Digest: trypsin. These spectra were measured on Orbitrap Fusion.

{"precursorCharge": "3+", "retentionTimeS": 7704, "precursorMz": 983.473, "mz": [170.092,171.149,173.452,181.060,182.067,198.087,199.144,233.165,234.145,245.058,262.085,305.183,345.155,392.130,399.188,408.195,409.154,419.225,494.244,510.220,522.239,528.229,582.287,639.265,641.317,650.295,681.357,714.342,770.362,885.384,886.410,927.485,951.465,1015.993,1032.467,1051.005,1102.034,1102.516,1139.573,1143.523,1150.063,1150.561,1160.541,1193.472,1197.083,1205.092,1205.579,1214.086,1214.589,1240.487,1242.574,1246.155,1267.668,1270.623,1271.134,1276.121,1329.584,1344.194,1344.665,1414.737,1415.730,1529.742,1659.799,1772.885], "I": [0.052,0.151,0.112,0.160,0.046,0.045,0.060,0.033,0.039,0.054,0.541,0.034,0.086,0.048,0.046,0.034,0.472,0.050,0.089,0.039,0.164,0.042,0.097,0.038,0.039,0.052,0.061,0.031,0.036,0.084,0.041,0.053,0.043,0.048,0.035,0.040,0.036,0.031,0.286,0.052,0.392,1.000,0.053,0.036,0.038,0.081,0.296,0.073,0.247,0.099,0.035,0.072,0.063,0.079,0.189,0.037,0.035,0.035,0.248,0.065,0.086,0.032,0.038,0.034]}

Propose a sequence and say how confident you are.
NM(+15.99)FIQPTAEELEDFKPDFVVYNASK (0.99)

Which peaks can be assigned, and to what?
int(VV-CO) 171.149, b2-CH4SO 198.087, int(VV) 199.144, y2 234.145, b2-NH3 245.058, b2 262.085, y3 305.183, b3-CH4SO 345.155, b3-NH3 392.130, int(PTAE) 399.188, int(M(+15.99)FI) 408.195, b3 409.154, y4 419.225, a4 494.244, b4 522.239, int(PTAEE) 528.229, y5 582.287, int(PTAEEL) 641.317, b5 650.295, y6 681.357, y8 927.485, y18 2+ 1051.005, y10 1139.573, y20 2+ 1150.063, y20 2+ iso1 1150.561, y21-H2O 2+ 1205.092, y21-NH3 2+ 1205.579, y21 2+ 1214.086, y11 1267.668, y22 2+ 1270.623, y22 2+ iso1 1271.134, y12 1414.737, y12 iso1 1415.730